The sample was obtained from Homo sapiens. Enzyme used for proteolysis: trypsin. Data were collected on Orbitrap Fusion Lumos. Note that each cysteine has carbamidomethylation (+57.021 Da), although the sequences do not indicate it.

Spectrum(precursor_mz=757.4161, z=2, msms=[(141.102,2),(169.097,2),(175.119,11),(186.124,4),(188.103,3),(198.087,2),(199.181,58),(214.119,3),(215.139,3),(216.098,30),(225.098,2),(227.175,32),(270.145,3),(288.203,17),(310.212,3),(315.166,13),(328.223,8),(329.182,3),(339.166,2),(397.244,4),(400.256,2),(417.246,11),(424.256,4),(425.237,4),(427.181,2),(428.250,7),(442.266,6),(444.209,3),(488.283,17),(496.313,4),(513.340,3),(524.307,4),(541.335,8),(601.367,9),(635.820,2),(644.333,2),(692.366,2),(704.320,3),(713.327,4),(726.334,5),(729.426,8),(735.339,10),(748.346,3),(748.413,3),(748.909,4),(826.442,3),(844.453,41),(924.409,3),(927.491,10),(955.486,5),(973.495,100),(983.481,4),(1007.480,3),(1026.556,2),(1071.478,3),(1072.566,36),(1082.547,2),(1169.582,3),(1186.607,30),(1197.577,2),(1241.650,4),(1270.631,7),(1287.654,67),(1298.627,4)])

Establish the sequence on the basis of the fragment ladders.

Neutral mass 1512.818 Da (precursor m/z 757.4161, 2+).

For the y series, read from the C-terminus and start from water plus a proton (19.018):
y1 175.119: +156.101 = R
y2 288.203: +113.084 = L/I
y3 417.246: +129.043 = E
y4 488.283: +71.037 = A
y5 601.367: +113.084 = L/I
y6 729.426: +128.059 = Q
y7 844.453: +115.027 = perhaps D
y8 973.495: +129.042 = E
y9 1072.566: +99.071 = V
y10 1186.607: +114.041 = N
y11 1287.654: +101.047 = T
Taking the last y ion from MH+ leaves 226.17 = perhaps L/I + L/I

b-ion ladder, read starting at the N-terminus, from a single proton (1.007):
b2 227.175: +226.168 = perhaps L/I + L/I
b3 328.223: +101.048 = T
b4 442.266: +114.043 = N
b5 541.335: +99.069 = V
b ion 1026.556: +485.221 = residues left unassigned

Partial sequence: [gap 226.168]TNVE[gap 115.027]QLAELR. Leu and Ile weigh the same, so both are written L.

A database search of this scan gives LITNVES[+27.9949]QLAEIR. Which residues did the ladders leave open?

Gap 226.168 -> LI (226.168)
Gap 115.027 -> S[+27.9949] (115.027)
Whole peptide: calculated 1512.815 Da, measured 1512.818.

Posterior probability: 0.90
Labelled peaks:
y_1: 175.119
y_2: 288.203
y_3: 417.246
y_4: 488.283
y_5: 601.367
y_6: 729.426
y_7: 844.453
y_8: 973.495
y_9: 1072.566
y_10: 1186.607
y_11: 1287.654
y_11++: 644.333
b_2: 227.175
b_3: 328.223
b_4: 442.266
b_5: 541.335
b_9: 1026.556
y_7-H2O: 826.442
y_8-H2O: 955.486
y_10-NH3: 1169.582
y_11-NH3: 1270.631
y_11-NH3++: 635.820
y_12-NH3++: 692.366
b_3-H2O: 310.212
b_4-H2O: 424.256
b_4-NH3: 425.237
b_5-NH3: 524.307
a_2: 199.181
a_5: 513.340
parent-H2O++: 748.413
parent-NH3++: 748.909
int(NV-CO): 186.124
int(TN-CO): 188.103
int(TN-H2O): 198.087
int(NV): 214.119
int(IT): 215.139
int(TN): 216.098
int(TNV): 315.166
int(ITN): 329.182
int(ITNV): 428.250
int(TNVE): 444.209